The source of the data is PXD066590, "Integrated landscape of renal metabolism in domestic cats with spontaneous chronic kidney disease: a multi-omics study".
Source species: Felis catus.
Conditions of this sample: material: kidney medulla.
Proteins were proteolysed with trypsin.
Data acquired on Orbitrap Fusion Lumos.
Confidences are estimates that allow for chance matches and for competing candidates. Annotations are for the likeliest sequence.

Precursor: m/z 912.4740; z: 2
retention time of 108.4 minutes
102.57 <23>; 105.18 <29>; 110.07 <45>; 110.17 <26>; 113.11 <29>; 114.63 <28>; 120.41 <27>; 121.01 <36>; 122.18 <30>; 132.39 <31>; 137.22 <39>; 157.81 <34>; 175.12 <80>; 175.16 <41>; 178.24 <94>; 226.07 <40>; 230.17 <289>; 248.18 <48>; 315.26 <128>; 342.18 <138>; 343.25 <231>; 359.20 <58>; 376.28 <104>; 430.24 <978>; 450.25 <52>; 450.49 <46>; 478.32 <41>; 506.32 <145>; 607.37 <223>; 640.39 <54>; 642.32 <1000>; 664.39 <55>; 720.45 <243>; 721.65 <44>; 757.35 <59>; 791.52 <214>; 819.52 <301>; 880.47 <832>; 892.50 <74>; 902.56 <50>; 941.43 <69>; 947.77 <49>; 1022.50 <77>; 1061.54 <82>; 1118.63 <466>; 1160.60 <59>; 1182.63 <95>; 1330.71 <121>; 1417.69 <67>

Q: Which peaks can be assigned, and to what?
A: 175.12 y(1); 230.17 intact tag; 315.26 a(1); 342.18 y(3)-NH3; 343.25 b(1); 359.20 y(3); 430.24 y(4); 478.32 a(2); 506.32 b(2); 607.37 b(3); 642.32 y(6); 720.45 b(4); 757.35 y(7); 791.52 a(5); 819.52 b(5); 880.47 p-CH4SO 2+; 902.56 b(6)-CH4SO; 941.43 y(9)-CH4SO; 1118.63 b(8)-CH4SO; 1182.63 b(8); 1330.71 b(10)-CH4SO; 1417.69 y(13)-CH4SO

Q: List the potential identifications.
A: [TMT6plex]-LYTLVM[Oxidation]TDPDAPSR
Conf.: 0.99

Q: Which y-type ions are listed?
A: y1, y3, y4, y6 and y7.

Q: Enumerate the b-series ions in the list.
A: b1, b2, b3, b4, b5 and b8.